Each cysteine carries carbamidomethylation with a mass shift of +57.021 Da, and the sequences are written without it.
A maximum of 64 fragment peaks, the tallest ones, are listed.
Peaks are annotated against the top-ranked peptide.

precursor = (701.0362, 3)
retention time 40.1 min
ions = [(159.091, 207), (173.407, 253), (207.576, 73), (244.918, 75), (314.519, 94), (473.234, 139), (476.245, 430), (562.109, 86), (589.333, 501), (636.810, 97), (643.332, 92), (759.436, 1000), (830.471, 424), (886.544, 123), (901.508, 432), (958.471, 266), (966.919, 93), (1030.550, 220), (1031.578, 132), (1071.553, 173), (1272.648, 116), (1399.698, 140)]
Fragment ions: y4 at 476.245; y5 at 589.333; y7 at 759.436; y8 at 830.471; y9 at 901.508; y10 at 1030.550; b9 at 958.471; b10 at 1071.553; b14 at 1399.698; imm W at 159.091
Interpretation: VKSDAAWAELEAAGLLVSDR
Conf.: very likely
Modifications: none; Share of listed intensity explained: 73%; Bonds covered: 8 of 19; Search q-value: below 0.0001; Protein: RNA polymerase-associated protein RapA (rapA, A0A0D8FVN3); Location: 33-52; Species: Ferrimicrobium acidiphilum; Observed mass: 2100.087 Da; Order not fixed by the main ion series: V1-E9, V17-R20

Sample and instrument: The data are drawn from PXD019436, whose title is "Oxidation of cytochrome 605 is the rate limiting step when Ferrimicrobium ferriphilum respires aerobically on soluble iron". Origin (species): Ferrimicrobium acidiphilum DSM 19497. The protease here was trypsin. Spectra from Orbitrap Fusion, fragmentation method HCD.